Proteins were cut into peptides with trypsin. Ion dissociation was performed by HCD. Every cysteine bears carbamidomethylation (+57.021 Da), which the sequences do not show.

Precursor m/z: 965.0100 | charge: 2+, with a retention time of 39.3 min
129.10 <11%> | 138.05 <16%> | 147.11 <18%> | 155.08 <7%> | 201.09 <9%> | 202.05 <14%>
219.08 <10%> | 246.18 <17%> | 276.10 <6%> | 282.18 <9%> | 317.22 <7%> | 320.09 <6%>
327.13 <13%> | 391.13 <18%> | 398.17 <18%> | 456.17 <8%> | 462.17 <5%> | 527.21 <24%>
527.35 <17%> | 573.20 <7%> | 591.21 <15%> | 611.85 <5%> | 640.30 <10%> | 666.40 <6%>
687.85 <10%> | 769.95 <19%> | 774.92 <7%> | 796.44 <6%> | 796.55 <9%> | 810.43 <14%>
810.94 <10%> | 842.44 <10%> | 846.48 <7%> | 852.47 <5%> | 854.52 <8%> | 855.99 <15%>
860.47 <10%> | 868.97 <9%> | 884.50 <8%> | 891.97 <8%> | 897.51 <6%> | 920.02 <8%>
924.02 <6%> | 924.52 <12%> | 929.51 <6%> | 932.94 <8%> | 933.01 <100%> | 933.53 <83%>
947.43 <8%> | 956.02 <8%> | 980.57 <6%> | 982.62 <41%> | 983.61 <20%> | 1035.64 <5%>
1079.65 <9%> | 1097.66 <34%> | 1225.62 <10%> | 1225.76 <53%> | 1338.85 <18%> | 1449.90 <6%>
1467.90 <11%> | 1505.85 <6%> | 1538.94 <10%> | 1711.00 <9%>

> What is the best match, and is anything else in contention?
  AM[Oxidation]GDAEIKDGERLPLAVK - very high, 99%

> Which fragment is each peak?
y1	147.11
y2	246.18
y3	317.22
y5	527.35
y7	796.55
y14^2	769.95
y16^2	855.99
y17^2	929.51
b2	219.08
b3	276.10
b4	391.13
b5	462.17
b6	591.21
b9	947.43
b16^2	842.44
b17^2	891.97
y1-H2O	129.10
b2-CH4SO	155.08
b4-CH4SO	327.13
b5-CH4SO	398.17
b6-CH4SO	527.21
b6-H2O	573.20
p-CH4SO^2	933.01
p-H2O^2	956.02
int PLA	282.18
int M[Oxidation]GD	320.09

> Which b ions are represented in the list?
b2, b3, b4, b5, b6, b9, b16 and b17.

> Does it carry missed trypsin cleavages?
The missed-cleavage count is 2, with no cut after K8 and R12.

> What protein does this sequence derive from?
Coatomer subunit beta' (COPB2, P35606), residues 329 to 346.

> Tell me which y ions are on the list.
y1, y2, y3, y5, y7, y14, y16 and y17.